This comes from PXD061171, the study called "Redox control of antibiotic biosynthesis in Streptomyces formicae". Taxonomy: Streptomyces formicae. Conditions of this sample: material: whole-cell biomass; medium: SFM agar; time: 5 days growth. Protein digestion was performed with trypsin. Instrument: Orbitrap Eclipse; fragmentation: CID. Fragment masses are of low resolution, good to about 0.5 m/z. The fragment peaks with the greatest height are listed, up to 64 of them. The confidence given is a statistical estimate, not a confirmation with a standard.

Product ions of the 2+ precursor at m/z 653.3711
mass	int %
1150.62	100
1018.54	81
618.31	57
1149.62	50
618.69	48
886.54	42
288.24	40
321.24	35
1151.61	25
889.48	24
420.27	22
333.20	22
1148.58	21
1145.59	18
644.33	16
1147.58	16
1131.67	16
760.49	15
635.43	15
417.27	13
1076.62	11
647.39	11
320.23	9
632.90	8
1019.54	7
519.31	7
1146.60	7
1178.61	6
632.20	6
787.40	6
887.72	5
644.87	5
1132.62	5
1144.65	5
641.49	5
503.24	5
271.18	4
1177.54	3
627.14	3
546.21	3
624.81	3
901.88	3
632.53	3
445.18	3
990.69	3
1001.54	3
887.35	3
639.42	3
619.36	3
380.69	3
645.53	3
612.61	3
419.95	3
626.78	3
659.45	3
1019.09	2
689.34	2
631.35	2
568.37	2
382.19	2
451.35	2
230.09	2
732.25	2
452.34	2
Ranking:
  [TMTpro]-DVQIEEIR	very strong, 99%
Mods: a TMTpro tag on the N-terminus | Theoretical neutral mass: 1304.7261 Da | Intensity explained: 40% | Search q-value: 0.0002 | Protein's organism: Streptomyces formicae
Ion assignments: b6 (1018.54), y7 (886.54), y2 (288.24), y5-H2O^2+ (321.24), b5 (889.48), b1 (420.27), precursor-H2O^2+ (644.33), b7 (1131.67), b4 (760.49), y3 (417.27), b3 (647.39), b2 (519.31), y6 (787.40), b7 13C (1132.62), y2-NH3 (271.18), b6-NH3 (1001.54), y7 13C (887.35), y5 (659.45)